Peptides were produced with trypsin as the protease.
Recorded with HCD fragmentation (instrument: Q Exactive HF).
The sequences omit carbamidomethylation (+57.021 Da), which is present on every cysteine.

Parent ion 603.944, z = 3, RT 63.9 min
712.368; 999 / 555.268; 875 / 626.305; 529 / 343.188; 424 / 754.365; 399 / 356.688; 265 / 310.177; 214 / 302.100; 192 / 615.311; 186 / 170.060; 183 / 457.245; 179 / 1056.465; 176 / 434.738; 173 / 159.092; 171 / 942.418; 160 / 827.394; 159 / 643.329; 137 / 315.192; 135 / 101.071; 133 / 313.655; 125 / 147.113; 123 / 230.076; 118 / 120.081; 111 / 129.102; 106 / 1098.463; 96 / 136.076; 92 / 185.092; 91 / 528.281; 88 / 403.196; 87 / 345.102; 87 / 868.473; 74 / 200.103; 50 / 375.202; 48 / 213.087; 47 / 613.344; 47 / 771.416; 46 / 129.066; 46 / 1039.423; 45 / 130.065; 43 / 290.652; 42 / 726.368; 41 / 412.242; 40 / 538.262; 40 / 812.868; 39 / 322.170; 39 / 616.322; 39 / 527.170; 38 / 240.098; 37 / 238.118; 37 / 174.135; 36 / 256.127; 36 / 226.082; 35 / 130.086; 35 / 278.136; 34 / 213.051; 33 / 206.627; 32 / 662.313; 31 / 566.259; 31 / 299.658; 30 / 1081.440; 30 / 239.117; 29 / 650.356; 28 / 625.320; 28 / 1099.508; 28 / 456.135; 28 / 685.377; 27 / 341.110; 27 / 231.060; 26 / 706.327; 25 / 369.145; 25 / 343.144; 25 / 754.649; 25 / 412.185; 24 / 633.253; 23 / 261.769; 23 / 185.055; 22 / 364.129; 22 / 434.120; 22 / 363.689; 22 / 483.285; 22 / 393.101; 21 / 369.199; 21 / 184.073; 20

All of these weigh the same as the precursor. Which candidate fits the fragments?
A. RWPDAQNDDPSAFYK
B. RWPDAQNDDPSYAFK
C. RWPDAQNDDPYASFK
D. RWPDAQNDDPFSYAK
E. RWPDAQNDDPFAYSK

Which one? A, RWPDAQNDDPSAFYK.

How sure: 99%
Peak assignments: 101.071 = imm. Q, 120.081 = imm. F, 129.102 = y_1-H2O, 130.086 = y_1-NH3, 136.076 = imm. Y, 147.113 = y_1, 159.092 = imm. W, 185.092 = PS internal, 200.103 = AQ internal, 213.087 = PD internal, 230.076 = ND internal, 231.060 = DD internal, 238.118 = PSA-H2O internal, 256.127 = PSA internal, 278.136 = b_4²⁺, 310.177 = y_2, 313.655 = b_5²⁺, 315.192 = a_2, 343.188 = b_2, 345.102 = NDD internal, 356.688 = y_6²⁺, 403.196 = PSAF internal, 412.185 = PDAQ internal, 412.242 = a_3, 457.245 = y_3, 528.281 = y_4, 555.268 = b_4, 566.259 = PSAFY internal, 615.311 = y_5, 626.305 = b_5, 712.368 = y_6, 726.368 = a_6, 754.365 = b_6, 827.394 = y_7, 942.418 = y_8, 1056.465 = y_9, 1081.440 = b_9-NH3, 1098.463 = b_9